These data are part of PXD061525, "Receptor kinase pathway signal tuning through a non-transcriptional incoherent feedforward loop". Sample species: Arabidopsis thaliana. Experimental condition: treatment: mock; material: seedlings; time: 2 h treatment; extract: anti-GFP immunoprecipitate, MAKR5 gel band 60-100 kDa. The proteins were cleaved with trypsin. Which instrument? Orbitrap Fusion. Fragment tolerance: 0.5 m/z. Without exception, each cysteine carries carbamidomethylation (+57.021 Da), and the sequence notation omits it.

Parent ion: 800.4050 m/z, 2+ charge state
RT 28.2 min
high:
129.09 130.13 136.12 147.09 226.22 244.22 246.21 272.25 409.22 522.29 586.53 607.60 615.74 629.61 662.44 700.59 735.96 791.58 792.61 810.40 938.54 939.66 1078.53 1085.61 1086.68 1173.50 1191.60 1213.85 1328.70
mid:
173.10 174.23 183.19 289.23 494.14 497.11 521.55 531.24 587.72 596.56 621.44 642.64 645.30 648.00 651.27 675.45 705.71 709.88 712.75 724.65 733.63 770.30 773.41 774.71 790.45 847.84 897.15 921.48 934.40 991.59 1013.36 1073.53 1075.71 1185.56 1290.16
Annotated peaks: 147.09 y1 +K | 246.21 y2 +V | 409.22 y3 +Y | 522.29 y4 +L | 810.40 y7 +SSN | 938.54 y8 +Q | 1085.61 y9 +F | 1213.85 y10 +K | 607.60 y10(2+) | 1328.70 y11 +D | 700.59 y12(2+) +A | 735.96 y13(2+) +A | 272.25 b3 +EAA | 662.44 b6 +DKF | 790.45 b7 +Q | 1078.53 b10 +SSN | 1191.60 b11 +L | 596.56 b11(2+) | 129.09 y1-H2O | 921.48 y8-NH3 | 183.19 b2-H2O | 497.11 b5-H2O | 645.30 b6-NH3 | 773.41 b7-NH3 | 1173.50 b11-H2O | 173.10 a2 | 244.22 a3 | 791.58 parent-H2O(2+) | 136.12 Imm-Y | 939.66 y8 isotope | 1086.68 y9 isotope
Candidates, best first:
- EAADKFQSSNLYVK (99%)
Modifications: none | Calculated monoisotopic mass: 1598.7940 Da | Mass error: +0.9 ppm | Taxon: Arabidopsis thaliana | Neutral mass: 1598.795 Da